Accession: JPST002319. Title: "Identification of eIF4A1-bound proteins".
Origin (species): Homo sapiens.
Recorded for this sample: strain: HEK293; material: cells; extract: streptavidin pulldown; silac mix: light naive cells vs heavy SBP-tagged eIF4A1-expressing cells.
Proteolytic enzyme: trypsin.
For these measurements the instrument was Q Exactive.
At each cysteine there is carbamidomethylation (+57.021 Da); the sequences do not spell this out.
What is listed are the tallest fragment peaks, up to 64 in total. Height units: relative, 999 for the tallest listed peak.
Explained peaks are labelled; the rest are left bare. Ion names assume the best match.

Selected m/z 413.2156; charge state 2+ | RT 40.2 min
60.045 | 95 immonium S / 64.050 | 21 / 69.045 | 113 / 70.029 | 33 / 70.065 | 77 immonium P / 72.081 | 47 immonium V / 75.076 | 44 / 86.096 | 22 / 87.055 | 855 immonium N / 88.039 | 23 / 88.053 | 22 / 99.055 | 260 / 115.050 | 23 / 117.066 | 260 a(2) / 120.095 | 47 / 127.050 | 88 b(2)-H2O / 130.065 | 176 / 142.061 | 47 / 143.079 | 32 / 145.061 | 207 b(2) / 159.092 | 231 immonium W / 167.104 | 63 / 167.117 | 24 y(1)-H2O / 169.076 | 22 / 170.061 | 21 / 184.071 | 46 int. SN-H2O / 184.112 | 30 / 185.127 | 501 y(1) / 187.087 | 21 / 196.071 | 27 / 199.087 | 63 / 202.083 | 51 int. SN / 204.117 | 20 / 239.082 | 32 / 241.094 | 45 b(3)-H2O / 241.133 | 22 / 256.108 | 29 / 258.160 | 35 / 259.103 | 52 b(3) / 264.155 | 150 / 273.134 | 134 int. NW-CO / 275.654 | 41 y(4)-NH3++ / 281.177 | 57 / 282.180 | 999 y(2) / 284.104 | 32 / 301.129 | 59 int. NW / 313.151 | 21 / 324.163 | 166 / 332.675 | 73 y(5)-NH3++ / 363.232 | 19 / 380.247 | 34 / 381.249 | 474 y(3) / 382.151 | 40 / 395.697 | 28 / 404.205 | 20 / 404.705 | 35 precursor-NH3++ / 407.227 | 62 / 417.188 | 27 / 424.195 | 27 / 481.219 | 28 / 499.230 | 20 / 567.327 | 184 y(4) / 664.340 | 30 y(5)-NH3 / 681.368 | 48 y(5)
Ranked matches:
#1 GSNWVPR(+10.01) (99%)
Modifications: a heavy SILAC label on R7
Formula: C30[13C]6H54N8[15N]4O10
Error: -0.3 ppm
Matched intensity: 70%
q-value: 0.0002
Protein match: Eukaryotic translation initiation factor 4 gamma 1 (EIF4G1, Q04637)
Position in protein: 987-993
Observed mass: 824.417 Da
Stretches of unproven order: G1-S2